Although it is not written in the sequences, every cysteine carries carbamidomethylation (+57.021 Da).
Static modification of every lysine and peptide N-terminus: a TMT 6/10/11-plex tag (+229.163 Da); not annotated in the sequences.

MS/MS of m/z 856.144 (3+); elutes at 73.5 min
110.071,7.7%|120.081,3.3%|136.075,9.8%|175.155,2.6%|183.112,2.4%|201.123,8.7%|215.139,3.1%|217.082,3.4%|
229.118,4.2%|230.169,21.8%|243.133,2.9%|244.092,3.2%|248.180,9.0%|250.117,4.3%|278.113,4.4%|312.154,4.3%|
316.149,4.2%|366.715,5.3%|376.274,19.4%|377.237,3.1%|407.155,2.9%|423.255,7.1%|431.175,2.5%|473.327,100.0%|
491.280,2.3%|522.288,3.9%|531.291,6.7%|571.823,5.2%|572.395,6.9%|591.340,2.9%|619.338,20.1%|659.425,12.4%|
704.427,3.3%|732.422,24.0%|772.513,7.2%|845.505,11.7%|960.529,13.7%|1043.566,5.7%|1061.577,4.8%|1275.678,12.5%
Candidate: FGGQILDTVDIENYISVPK, very high
Mods: only the fixed ones | Molecular formula: C112[13C]8H190N24[15N]2O35 | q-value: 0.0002 | Neutral mass: 2565.410 Da | Residues the ladder does not order: V9-D10, I11-Y14
Fragment ions: {"y_1": 376.274, "y_2": 473.327, "y_3": 572.395, "y_4": 659.425, "y_5": 772.513, "b_1": 377.237, "b_3": 491.280, "b_4": 619.338, "b_5": 732.422, "b_6": 845.505, "b_7": 960.529, "b_8": 1061.577, "b_10": 1275.678, "b_8-18": 1043.566, "a_4": 591.340, "a_5": 704.427, "internal TV-18": 183.112, "internal TV": 201.123, "internal IE-28": 215.139, "internal DT": 217.082, "internal LD": 229.118, "internal IE": 243.133, "internal EN": 244.092, "internal NY-28": 250.117, "internal NY": 278.113, "internal DTV": 316.149, "internal ENY": 407.155, "internal DTVD": 431.175, "immonium F": 120.081, "immonium Y": 136.075, "cleaved tag": 230.169}

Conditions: Digestion was done with trypsin.